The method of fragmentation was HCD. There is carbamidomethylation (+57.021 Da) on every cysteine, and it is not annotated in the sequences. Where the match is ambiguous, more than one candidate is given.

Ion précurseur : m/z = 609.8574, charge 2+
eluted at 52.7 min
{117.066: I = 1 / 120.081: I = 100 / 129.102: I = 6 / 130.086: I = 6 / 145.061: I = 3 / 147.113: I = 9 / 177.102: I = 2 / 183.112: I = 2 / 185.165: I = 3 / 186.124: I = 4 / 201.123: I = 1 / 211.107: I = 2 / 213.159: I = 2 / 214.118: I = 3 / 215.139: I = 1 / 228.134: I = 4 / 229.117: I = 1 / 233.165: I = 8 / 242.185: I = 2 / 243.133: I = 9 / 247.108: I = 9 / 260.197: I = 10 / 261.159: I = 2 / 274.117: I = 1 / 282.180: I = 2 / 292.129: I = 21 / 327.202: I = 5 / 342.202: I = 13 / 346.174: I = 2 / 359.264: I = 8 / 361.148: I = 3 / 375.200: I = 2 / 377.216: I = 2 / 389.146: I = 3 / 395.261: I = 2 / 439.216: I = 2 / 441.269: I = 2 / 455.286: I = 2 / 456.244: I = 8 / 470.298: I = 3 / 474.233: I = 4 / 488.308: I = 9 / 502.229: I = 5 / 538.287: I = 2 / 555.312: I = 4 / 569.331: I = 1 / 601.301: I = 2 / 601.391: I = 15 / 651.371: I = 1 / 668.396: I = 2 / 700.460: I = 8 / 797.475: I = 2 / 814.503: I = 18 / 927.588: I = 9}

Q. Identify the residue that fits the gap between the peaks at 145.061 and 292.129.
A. Observed difference: 147.068. Matching residue: phenylalanine (F). Residue mass: 147.068.

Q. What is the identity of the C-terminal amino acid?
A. The residue is lysine (K).

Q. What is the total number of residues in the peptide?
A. 11 amino acid residues.

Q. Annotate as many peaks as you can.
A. 117.066 is a(2) | 120.081 is imm(F) | 129.102 is y(1)-H2O | 130.086 is y(1)-NH3 | 145.061 is b(2) | 147.113 is y(1) | 185.165 is internal VL-CO | 186.124 is internal NV-CO | 201.123 is internal EV-CO | 211.107 is internal EV-H2O | 213.159 is internal VL | 214.118 is internal NV | 215.139 is internal LE-CO | 228.134 is internal LN | 229.117 is internal EV | 233.165 is internal FL-CO | 242.185 is y(2)-H2O | 243.133 is internal LE | 260.197 is y(2) | 261.159 is internal FL | 274.117 is b(3)-H2O | 292.129 is b(3) | 327.202 is internal LNV | 342.202 is internal VLE | 359.264 is y(3) | 375.200 is internal FLN | 441.269 is internal VLEV | 455.286 is internal LEVL | 456.244 is internal NVLE | 470.298 is y(4)-H2O | 488.308 is y(4) | 502.229 is b(5)-NH3 | 601.301 is b(6)-NH3 | 601.391 is y(5) | 700.460 is y(6) | 797.475 is y(7)-NH3 | 814.503 is y(7) | 927.588 is y(8)

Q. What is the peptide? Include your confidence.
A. SGFLNVLEVLK 0.99

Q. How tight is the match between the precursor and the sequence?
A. theoretical_mz=609.8583; error=-1.4 ppm.

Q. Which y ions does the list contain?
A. y1, y2, y3, y4, y5, y6, y7 and y8.

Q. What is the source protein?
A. Guanine deaminase (GDA, Q9Y2T3), residues 310 to 320.

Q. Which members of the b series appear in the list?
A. b2 and b3.